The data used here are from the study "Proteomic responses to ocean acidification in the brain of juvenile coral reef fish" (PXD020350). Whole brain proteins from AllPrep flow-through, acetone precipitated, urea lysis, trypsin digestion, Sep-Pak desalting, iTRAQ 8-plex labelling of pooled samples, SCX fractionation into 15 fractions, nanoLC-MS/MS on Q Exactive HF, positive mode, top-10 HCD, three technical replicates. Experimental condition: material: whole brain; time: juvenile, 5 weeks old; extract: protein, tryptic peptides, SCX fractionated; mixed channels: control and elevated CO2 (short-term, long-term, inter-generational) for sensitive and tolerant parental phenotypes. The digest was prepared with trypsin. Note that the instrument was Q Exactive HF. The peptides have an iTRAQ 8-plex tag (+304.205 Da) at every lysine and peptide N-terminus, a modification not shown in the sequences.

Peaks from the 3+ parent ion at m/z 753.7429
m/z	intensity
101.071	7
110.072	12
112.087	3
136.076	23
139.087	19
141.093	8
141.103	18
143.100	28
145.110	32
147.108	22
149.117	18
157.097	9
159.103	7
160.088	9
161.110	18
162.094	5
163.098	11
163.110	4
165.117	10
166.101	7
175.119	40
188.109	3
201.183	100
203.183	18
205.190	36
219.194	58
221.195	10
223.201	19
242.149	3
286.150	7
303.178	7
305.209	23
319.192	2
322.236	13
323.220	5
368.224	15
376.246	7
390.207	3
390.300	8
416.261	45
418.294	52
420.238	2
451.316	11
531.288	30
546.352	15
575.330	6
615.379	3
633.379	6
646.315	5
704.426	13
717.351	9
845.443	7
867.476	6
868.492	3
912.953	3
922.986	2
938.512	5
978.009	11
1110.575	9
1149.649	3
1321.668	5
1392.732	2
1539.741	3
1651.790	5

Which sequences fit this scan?
LQSAYAGDKADDIQR
Estimated probability: 99%
Close rivals: nothing close

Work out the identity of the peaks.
[(175.119, "y1"), (303.178, "y2"), (416.261, "y3"), (531.288, "y4"), (646.315, "y5"), (717.351, "y6"), (1149.649, "y7"), (575.330, "y7++"), (1392.732, "y10"), (418.294, "b1"), (546.352, "b2"), (633.379, "b3"), (704.426, "b4"), (867.476, "b5"), (938.512, "b6"), (1110.575, "b8"), (286.150, "y2-NH3"), (912.953, "y14-NH3++"), (615.379, "b3-H2O"), (390.300, "a1"), (101.071, "imm(Q)"), (112.087, "imm(R-NH3)"), (136.076, "imm(Y)"), (305.209, "cleaved tag")]

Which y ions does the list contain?
y1, y2, y3, y4, y5, y6, y7 and y10.

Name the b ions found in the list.
b1, b2, b3, b4, b5, b6 and b8.

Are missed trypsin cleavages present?
1, on the C-terminal side of K9.

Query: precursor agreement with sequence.
Computed m/z 753.7445, giving -2.1 ppm error.